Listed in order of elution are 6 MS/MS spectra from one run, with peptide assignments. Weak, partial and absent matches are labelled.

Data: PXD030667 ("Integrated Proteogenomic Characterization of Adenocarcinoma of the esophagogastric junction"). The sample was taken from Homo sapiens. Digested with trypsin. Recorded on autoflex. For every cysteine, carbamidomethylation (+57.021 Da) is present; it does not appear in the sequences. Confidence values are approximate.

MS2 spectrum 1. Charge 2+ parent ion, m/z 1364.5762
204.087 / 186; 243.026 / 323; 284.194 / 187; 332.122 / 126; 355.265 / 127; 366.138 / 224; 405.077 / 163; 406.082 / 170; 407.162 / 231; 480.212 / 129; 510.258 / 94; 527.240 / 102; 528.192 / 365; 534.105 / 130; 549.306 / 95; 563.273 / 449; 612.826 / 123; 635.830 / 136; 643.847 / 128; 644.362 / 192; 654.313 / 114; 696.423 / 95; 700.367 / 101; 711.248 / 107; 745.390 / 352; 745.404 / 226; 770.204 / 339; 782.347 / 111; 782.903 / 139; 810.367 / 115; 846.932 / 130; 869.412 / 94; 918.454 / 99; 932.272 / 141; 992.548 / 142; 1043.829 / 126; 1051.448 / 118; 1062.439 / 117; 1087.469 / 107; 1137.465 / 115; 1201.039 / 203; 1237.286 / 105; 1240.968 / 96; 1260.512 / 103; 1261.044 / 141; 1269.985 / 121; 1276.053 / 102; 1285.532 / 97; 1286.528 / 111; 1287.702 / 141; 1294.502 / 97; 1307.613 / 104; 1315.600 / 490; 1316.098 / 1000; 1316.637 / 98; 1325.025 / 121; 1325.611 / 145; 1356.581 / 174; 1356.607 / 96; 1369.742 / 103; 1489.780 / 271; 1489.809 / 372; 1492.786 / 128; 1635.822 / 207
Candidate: SVCGHLENTSVGN(deam)SPNPS(ph)SAENSFR [doubtful] / SVCGHLENTSVGNSPNPS(ph)SAENSFR at M+1 [doubtful] / S(ph)VCGHLENTSVGNSPNPSSAENSFR at M+1 [doubtful] / PY(ph)ECSDCGKAFRHSANLTNHQR [doubtful]
Annotated peaks under the best match:
204.087 / 186 none; 243.026 / 323 none; 284.194 / 187 none; 332.122 / 126 none; 355.265 / 127 none; 366.138 / 224 none; 405.077 / 163 none; 406.082 / 170 none; 407.162 / 231 none; 480.212 / 129 none; 510.258 / 94 none; 527.240 / 102 none; 528.192 / 365 none; 534.105 / 130 none; 549.306 / 95 none; 563.273 / 449 none; 612.826 / 123 none; 635.830 / 136 none; 643.847 / 128 none; 644.362 / 192 none; 654.313 / 114 b_6; 696.423 / 95 none; 700.367 / 101 none; 711.248 / 107 none; 745.390 / 352 none; 745.404 / 226 none; 770.204 / 339 none; 782.347 / 111 none; 782.903 / 139 none; 810.367 / 115 y_7; 846.932 / 130 none; 869.412 / 94 none; 918.454 / 99 none; 932.272 / 141 none; 992.548 / 142 none; 1043.829 / 126 none; 1051.448 / 118 none; 1062.439 / 117 none; 1087.469 / 107 none; 1137.465 / 115 none; 1201.039 / 203 none; 1237.286 / 105 none; 1240.968 / 96 none; 1260.512 / 103 none; 1261.044 / 141 none; 1269.985 / 121 none; 1276.053 / 102 none; 1285.532 / 97 y_11; 1286.528 / 111 y_11 isotope; 1287.702 / 141 none; 1294.502 / 97 none; 1307.613 / 104 none; 1315.600 / 490 parent-H3PO4++; 1316.098 / 1000 parent-H3PO4++ isotope; 1316.637 / 98 none; 1325.025 / 121 none; 1325.611 / 145 none; 1356.581 / 174 b_13; 1356.607 / 96 none; 1369.742 / 103 none; 1489.780 / 271 none; 1489.809 / 372 none; 1492.786 / 128 none; 1635.822 / 207 none

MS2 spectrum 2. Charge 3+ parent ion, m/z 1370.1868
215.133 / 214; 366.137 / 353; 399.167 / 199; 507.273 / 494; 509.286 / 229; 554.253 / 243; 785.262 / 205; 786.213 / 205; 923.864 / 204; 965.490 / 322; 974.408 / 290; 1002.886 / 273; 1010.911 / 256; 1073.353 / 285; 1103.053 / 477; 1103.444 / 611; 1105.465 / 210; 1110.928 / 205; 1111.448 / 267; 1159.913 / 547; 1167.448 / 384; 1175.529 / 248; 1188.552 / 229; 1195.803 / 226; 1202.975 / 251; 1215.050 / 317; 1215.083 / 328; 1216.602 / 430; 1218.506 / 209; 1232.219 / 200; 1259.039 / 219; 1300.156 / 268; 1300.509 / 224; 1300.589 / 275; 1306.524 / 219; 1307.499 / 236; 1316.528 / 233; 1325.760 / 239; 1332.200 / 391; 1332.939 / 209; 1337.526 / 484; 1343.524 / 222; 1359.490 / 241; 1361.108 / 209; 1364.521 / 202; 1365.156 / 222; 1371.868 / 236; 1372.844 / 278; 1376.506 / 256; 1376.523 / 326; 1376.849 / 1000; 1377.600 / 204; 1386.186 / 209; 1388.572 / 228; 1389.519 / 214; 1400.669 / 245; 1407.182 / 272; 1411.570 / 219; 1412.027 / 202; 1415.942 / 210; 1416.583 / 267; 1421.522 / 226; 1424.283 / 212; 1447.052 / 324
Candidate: TINNQHS(ph)VESQDNDQPDYDSVAS(ph)DEDT(ph)DLETTASK [doubtful] / TINNQHS(ph)VESQDNDQPDYDS(ph)VAS(ph)DEDTDLETTASK [doubtful] / TINNQHS(ph)VESQDNDQPDYDS(ph)VASDEDT(ph)DLETTASK [doubtful]
Annotated peaks under the best match:
215.133 / 214 none; 366.137 / 353 none; 399.167 / 199 none; 507.273 / 494 y_5; 509.286 / 229 none; 554.253 / 243 b_5-NH3; 785.262 / 205 none; 786.213 / 205 none; 923.864 / 204 none; 965.490 / 322 none; 974.408 / 290 b_8; 1002.886 / 273 none; 1010.911 / 256 none; 1073.353 / 285 none; 1103.053 / 477 none; 1103.444 / 611 b_9; 1105.465 / 210 none; 1110.928 / 205 y_20-H3PO4++; 1111.448 / 267 none; 1159.913 / 547 y_20++; 1167.448 / 384 none; 1175.529 / 248 none; 1188.552 / 229 none; 1195.803 / 226 none; 1202.975 / 251 none; 1215.050 / 317 none; 1215.083 / 328 none; 1216.602 / 430 none; 1218.506 / 209 none; 1232.219 / 200 none; 1259.039 / 219 none; 1300.156 / 268 none; 1300.509 / 224 b_11-H2O; 1300.589 / 275 none; 1306.524 / 219 none; 1307.499 / 236 none; 1316.528 / 233 none; 1325.760 / 239 none; 1332.200 / 391 none; 1332.939 / 209 none; 1337.526 / 484 parent-H3PO4+++; 1343.524 / 222 none; 1359.490 / 241 none; 1361.108 / 209 none; 1364.521 / 202 parent-NH3+++; 1365.156 / 222 none; 1371.868 / 236 none; 1372.844 / 278 none; 1376.506 / 256 none; 1376.523 / 326 none; 1376.849 / 1000 none; 1377.600 / 204 none; 1386.186 / 209 none; 1388.572 / 228 none; 1389.519 / 214 none; 1400.669 / 245 none; 1407.182 / 272 none; 1411.570 / 219 none; 1412.027 / 202 none; 1415.942 / 210 none; 1416.583 / 267 none; 1421.522 / 226 none; 1424.283 / 212 none; 1447.052 / 324 none

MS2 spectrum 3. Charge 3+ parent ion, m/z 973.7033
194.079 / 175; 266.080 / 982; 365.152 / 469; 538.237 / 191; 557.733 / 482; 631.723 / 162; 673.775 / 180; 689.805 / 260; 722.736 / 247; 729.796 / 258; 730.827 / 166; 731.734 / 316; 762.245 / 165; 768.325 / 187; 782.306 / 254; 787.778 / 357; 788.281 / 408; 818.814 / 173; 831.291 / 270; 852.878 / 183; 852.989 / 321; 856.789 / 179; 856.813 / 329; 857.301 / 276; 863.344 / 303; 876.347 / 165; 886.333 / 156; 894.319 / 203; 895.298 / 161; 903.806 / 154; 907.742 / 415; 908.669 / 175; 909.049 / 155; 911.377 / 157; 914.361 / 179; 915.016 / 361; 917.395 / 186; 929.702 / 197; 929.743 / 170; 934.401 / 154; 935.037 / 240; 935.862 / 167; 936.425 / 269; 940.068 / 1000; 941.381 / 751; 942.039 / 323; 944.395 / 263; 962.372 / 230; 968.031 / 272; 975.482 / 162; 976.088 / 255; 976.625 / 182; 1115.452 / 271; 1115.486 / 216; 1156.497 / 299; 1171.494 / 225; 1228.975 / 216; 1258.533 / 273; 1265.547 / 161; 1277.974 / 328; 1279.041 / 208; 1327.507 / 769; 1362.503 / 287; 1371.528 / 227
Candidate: S(ph)RTLS(ph)QS(ph)SESGTLSSGPPGHTMEVSC [doubtful] / S(ph)RTLS(ph)QSS(ph)ESGTLSSGPPGHTMEVSC [doubtful] / S(ph)RTLSQS(ph)S(ph)ESGTLSSGPPGHTMEVSC [doubtful] / S(ph)RTLSQS(ph)SES(ph)GTLSSGPPGHTMEVSC [doubtful]
Annotated peaks under the best match:
194.079 / 175 none; 266.080 / 982 y_2; 365.152 / 469 y_3; 538.237 / 191 b_4; 557.733 / 482 y_10++; 631.723 / 162 b_11-H3PO4++; 673.775 / 180 none; 689.805 / 260 none; 722.736 / 247 b_12-NH3++; 729.796 / 258 none; 730.827 / 166 none; 731.734 / 316 none; 762.245 / 165 none; 768.325 / 187 none; 782.306 / 254 b_14-H3PO4++; 787.778 / 357 b_13++; 788.281 / 408 b_13++ isotope; 818.814 / 173 none; 831.291 / 270 b_14++; 852.878 / 183 none; 852.989 / 321 none; 856.789 / 179 none; 856.813 / 329 none; 857.301 / 276 none; 863.344 / 303 y_7; 876.347 / 165 none; 886.333 / 156 none; 894.319 / 203 b_16-H2O++; 895.298 / 161 none; 903.806 / 154 none; 907.742 / 415 none; 908.669 / 175 none; 909.049 / 155 none; 911.377 / 157 none; 914.361 / 179 none; 915.016 / 361 none; 917.395 / 186 none; 929.702 / 197 none; 929.743 / 170 none; 934.401 / 154 none; 935.037 / 240 none; 935.862 / 167 none; 936.425 / 269 none; 940.068 / 1000 none; 941.381 / 751 none; 942.039 / 323 none; 944.395 / 263 none; 962.372 / 230 none; 968.031 / 272 parent-NH3+++; 975.482 / 162 none; 976.088 / 255 none; 976.625 / 182 none; 1115.452 / 271 none; 1115.486 / 216 none; 1156.497 / 299 none; 1171.494 / 225 y_11; 1228.975 / 216 b_23-H3PO4++; 1258.533 / 273 y_12; 1265.547 / 161 none; 1277.974 / 328 b_23++; 1279.041 / 208 none; 1327.507 / 769 b_24++; 1362.503 / 287 b_25-NH3++; 1371.528 / 227 none

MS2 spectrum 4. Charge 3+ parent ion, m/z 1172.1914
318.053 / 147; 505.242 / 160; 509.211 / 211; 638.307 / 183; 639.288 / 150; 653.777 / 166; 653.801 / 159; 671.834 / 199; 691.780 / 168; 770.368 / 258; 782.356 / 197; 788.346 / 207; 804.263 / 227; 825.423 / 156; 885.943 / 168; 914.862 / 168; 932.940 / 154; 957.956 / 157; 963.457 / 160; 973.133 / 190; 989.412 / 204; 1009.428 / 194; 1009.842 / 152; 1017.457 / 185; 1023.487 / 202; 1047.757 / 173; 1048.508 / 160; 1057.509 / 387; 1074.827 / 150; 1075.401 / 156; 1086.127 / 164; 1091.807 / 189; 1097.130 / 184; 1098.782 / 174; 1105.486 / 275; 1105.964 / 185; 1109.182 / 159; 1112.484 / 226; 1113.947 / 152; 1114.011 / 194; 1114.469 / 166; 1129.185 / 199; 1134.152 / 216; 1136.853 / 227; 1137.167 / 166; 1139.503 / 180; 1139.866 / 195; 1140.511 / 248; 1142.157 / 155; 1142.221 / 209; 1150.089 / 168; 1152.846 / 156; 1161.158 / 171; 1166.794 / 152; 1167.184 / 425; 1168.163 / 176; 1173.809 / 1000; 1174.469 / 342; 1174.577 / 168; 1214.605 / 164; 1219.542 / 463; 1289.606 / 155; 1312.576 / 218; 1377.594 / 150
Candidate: VTPTEEHVEGPLPSPVTNGTS(ph)PAQLN(deam)GGSACSSR [doubtful]
Annotated peaks:
318.053 / 147 none; 505.242 / 160 none; 509.211 / 211 y_4; 638.307 / 183 none; 639.288 / 150 b_6-H2O; 653.777 / 166 none; 653.801 / 159 none; 671.834 / 199 none; 691.780 / 168 none; 770.368 / 258 none; 782.356 / 197 none; 788.346 / 207 none; 804.263 / 227 none; 825.423 / 156 none; 885.943 / 168 b_17++; 914.862 / 168 y_18-NH3++; 932.940 / 154 none; 957.956 / 157 none; 963.457 / 160 none; 973.133 / 190 none; 989.412 / 204 none; 1009.428 / 194 y_10; 1009.842 / 152 none; 1017.457 / 185 none; 1023.487 / 202 none; 1047.757 / 173 none; 1048.508 / 160 none; 1057.509 / 387 none; 1074.827 / 150 none; 1075.401 / 156 none; 1086.127 / 164 none; 1091.807 / 189 none; 1097.130 / 184 none; 1098.782 / 174 none; 1105.486 / 275 b_21++; 1105.964 / 185 none; 1109.182 / 159 none; 1112.484 / 226 none; 1113.947 / 152 none; 1114.011 / 194 none; 1114.469 / 166 none; 1129.185 / 199 none; 1134.152 / 216 none; 1136.853 / 227 none; 1137.167 / 166 none; 1139.503 / 180 none; 1139.866 / 195 none; 1140.511 / 248 none; 1142.157 / 155 none; 1142.221 / 209 none; 1150.089 / 168 none; 1152.846 / 156 none; 1161.158 / 171 none; 1166.794 / 152 none; 1167.184 / 425 none; 1168.163 / 176 none; 1173.809 / 1000 none; 1174.469 / 342 none; 1174.577 / 168 none; 1214.605 / 164 none; 1219.542 / 463 none; 1289.606 / 155 none; 1312.576 / 218 none; 1377.594 / 150 none

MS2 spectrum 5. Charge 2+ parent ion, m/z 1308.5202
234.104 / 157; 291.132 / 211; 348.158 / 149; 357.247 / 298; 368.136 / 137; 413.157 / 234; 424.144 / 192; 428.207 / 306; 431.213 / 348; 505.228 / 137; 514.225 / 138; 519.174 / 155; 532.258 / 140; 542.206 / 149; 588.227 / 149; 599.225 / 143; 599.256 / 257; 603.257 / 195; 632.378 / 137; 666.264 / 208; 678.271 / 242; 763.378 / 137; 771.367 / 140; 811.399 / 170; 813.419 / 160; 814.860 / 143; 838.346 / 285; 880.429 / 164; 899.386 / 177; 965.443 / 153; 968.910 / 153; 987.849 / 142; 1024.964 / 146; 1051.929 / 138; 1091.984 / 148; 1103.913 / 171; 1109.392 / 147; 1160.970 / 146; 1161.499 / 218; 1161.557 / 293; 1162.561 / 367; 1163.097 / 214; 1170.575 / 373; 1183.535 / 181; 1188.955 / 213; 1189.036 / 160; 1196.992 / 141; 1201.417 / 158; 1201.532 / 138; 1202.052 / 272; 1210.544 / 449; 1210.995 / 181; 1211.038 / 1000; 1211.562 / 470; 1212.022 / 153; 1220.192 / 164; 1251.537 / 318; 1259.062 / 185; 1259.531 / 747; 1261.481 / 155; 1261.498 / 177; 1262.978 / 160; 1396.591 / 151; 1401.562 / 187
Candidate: no peptide assigned

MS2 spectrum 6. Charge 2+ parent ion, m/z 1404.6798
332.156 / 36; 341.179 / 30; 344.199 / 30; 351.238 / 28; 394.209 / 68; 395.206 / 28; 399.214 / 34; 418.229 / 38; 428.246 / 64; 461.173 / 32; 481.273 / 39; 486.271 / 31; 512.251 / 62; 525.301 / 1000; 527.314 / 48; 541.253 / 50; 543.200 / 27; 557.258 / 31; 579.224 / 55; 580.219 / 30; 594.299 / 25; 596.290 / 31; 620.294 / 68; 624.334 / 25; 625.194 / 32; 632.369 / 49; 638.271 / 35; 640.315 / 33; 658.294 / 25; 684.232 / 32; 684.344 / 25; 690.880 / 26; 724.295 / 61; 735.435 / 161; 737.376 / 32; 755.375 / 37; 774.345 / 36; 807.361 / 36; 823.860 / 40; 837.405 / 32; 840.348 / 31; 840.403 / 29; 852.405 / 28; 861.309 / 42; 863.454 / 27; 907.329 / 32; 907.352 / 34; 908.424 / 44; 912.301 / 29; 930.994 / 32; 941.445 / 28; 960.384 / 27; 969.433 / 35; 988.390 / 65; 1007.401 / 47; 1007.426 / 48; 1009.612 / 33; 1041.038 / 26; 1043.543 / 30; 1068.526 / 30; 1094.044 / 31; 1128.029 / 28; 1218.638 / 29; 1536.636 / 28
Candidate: ERPES(ph)PMVPSEQVVEEAVPLPPQAL [fairly confident]
Annotated peaks:
332.156 / 36 none; 341.179 / 30 none; 344.199 / 30 none; 351.238 / 28 none; 394.209 / 68 PPQA internal; 395.206 / 28 none; 399.214 / 34 none; 418.229 / 38 none; 428.246 / 64 y_4; 461.173 / 32 none; 481.273 / 39 none; 486.271 / 31 none; 512.251 / 62 b_4; 525.301 / 1000 y_5; 527.314 / 48 none; 541.253 / 50 none; 543.200 / 27 none; 557.258 / 31 none; 579.224 / 55 none; 580.219 / 30 none; 594.299 / 25 none; 596.290 / 31 none; 620.294 / 68 none; 624.334 / 25 none; 625.194 / 32 none; 632.369 / 49 none; 638.271 / 35 none; 640.315 / 33 none; 658.294 / 25 none; 684.232 / 32 none; 684.344 / 25 none; 690.880 / 26 none; 724.295 / 61 b_12++; 735.435 / 161 y_7; 737.376 / 32 none; 755.375 / 37 none; 774.345 / 36 none; 807.361 / 36 none; 823.860 / 40 none; 837.405 / 32 none; 840.348 / 31 none; 840.403 / 29 none; 852.405 / 28 none; 861.309 / 42 none; 863.454 / 27 none; 907.329 / 32 b_7; 907.352 / 34 none; 908.424 / 44 b_8-H3PO4; 912.301 / 29 none; 930.994 / 32 none; 941.445 / 28 none; 960.384 / 27 none; 969.433 / 35 none; 988.390 / 65 b_8-H2O; 1007.401 / 47 none; 1007.426 / 48 none; 1009.612 / 33 none; 1041.038 / 26 none; 1043.543 / 30 none; 1068.526 / 30 none; 1094.044 / 31 none; 1128.029 / 28 none; 1218.638 / 29 none; 1536.636 / 28 none